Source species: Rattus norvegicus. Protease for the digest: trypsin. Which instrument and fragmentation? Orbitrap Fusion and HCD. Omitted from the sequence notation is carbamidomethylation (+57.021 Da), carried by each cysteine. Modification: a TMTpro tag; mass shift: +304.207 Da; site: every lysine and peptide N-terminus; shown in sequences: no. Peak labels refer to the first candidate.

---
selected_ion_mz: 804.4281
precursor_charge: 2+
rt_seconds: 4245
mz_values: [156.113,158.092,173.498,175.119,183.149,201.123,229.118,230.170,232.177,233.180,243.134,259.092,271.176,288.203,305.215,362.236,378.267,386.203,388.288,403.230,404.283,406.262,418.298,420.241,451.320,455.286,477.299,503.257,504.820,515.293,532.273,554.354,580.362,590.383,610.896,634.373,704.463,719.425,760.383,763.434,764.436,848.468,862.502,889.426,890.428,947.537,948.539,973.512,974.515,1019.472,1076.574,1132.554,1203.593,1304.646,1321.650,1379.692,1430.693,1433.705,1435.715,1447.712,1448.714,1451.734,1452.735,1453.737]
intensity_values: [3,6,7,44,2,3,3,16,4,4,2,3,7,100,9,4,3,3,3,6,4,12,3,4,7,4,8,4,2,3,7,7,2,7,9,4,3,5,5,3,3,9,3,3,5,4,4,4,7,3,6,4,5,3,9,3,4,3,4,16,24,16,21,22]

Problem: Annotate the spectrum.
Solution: y2 288.20, y1 175.12, b1 406.26, cleaved tag 305.22, b5 848.47, b2 477.30, b3 590.38, y2-NH3 271.18, y4 532.27, y1-NH3 158.09, b7 1076.57, y3 403.23, b4 719.43, y6 760.38, b6 947.54, int. EE 259.09, a1 378.27, y7 889.43, int. EV-CO 201.12, y3-NH3 386.20, int. EV 229.12, int. LE 243.13

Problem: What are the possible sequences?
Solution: TALEEVEEDLR
Est. probability: 99%